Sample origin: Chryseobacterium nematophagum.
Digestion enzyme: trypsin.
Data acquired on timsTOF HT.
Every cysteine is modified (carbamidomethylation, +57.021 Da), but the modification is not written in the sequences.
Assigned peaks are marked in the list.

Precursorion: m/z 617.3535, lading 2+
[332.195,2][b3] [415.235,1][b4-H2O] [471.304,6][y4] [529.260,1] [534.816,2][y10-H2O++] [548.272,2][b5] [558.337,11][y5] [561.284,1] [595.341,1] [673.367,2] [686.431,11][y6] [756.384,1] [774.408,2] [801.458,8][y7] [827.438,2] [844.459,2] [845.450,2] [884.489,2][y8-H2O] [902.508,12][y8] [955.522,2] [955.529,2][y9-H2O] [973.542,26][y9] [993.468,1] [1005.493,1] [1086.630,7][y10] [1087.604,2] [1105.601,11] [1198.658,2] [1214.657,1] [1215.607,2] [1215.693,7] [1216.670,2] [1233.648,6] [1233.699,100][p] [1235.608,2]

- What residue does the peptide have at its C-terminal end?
  Lysine (K)

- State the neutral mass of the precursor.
  Subtract 1.00728 from the m/z and multiply the result by 2: 1232.692 Da.

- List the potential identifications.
  1. FLATDKSPARK: high